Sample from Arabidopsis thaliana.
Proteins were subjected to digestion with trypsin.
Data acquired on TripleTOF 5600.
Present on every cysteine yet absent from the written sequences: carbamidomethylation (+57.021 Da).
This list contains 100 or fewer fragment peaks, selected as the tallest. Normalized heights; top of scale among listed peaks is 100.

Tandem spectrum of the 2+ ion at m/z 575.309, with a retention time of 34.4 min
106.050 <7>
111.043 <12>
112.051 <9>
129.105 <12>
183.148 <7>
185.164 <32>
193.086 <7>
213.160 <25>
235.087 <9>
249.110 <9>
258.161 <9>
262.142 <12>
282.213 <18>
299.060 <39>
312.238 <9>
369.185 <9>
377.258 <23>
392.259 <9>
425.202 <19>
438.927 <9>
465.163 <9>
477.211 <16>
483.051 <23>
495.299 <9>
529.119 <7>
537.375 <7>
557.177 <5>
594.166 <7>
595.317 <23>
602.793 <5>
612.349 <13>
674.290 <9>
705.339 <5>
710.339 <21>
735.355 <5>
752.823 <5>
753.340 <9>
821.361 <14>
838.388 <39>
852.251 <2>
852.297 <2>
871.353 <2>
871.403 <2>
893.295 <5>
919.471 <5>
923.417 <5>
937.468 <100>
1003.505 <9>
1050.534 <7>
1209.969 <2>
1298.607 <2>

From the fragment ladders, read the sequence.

Precursor m/z 575.309, charge 2+, neutral mass 1148.603 Da.

With water plus a proton (19.018) as the starting point, the y ladder from the C-terminus reads:
y2 262.142: +243.124 = maybe D + K, or R + S; order not shown
y3 425.202: +163.060 = Y
y5 595.317: +170.115 = maybe A + V, or G + L/I; order not shown
y6 710.339: +115.022 = D
y7 838.388: +128.049 = Q
y8 937.468: +99.080 = V
y9 1050.534: +113.066 = L/I
From the final y ion to the whole peptide (MH+): 99.08 = V

b series, N-terminal residue first, counted from a proton (1.007):
b2 213.160: +212.153 = maybe L/I + V; order not shown
b? 1003.505: +790.345 = a gap, not read here
From the last b ion to the whole peptide (MH+, less water): 128.10 = K

The complement of y 262.142 lies 115.03 from b 1003.505: D

Putting the steps together: VLVQD<gap 170.115>YDK. This is not a full sequence. Each L may be isoleucine.

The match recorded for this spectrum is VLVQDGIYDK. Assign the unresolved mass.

- GI: calculated 170.106, observed 170.115
The whole peptide comes to 1148.608 Da, against 1148.603 measured.

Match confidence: 99%
Marked peaks:
| m/z | ion |
|---|---|
| 185.164 | a2+ |
| 213.160 | b2+ |
| 262.142 | y2+ |
| 425.202 | y3+ |
| 595.317 | y5+ |
| 710.339 | y6+ |
| 821.361 | y7-NH3+ |
| 838.388 | y7+ |
| 937.468 | y8+ |
| 1003.505 | b9+ |
| 1050.534 | y9+ |